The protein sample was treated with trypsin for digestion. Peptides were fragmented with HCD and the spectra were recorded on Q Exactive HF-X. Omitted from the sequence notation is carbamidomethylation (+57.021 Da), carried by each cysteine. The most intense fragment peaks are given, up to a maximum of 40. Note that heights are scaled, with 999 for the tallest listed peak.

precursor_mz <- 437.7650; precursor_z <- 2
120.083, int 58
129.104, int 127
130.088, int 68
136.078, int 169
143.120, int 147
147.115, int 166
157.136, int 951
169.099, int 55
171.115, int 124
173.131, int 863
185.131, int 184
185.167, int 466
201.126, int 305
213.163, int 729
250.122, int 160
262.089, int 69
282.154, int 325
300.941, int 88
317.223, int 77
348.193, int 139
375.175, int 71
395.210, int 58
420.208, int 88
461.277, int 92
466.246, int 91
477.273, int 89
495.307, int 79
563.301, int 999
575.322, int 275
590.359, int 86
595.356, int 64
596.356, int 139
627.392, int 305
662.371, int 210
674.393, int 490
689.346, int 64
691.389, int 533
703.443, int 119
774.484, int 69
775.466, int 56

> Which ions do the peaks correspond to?
136.08 imm Y, 185.17 a2, 213.16 b2, 282.15 y5^2, 395.21 y3, 466.25 y4, 563.30 y5, 662.37 y6

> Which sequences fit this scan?
VLVPAYGR
Confidence in the match: 90%
Likely co-fragmented peptide: VALLTGATK [z=2] - 147.12 y1, 171.12 b2, 477.27 y5, 590.36 y6, 703.44 y7, 774.48 y8